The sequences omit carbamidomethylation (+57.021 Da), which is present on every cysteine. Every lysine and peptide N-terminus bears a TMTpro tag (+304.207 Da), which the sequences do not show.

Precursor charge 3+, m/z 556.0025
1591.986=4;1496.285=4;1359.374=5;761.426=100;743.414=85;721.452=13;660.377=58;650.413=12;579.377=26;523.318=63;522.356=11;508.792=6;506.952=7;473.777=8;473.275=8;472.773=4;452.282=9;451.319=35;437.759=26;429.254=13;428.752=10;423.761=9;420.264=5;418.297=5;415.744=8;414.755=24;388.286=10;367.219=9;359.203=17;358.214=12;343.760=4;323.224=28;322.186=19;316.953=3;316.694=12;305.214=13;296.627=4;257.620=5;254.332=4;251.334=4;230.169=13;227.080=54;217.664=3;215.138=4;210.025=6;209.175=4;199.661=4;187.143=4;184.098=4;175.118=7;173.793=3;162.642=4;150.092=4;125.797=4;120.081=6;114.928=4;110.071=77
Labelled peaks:
y1 451.32
y2 522.36
y3 579.38
y4 650.41
y5 721.45
b1 452.28
b2 523.32
b3 660.38
b4 761.43
b5++ 437.76
b6++ 473.28
b7++ 508.79
b4-H2O 743.41
b5-H2O++ 428.75
int. TL-CO 187.14
int. TL 215.14
immonium H 110.07
immonium F 120.08
tag ion 305.21
b6++ iso1 473.78
Top hit: FAHTLAAAGAK
ID confidence: 99%
Molecular formula: C64[13C]14H126N16[15N]4O19; Precursor mass error: -0.1 ppm; Intensity explained: 63%; Backbone bonds with an ion: 10 of 10; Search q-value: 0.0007; Measured neutral mass: 1664.986 Da; Order taken from the database: none

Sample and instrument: Digested with trypsin. The peptides were measured on Orbitrap Exploris 480. Charge deconvolution was applied to those fragments whose charge was readable.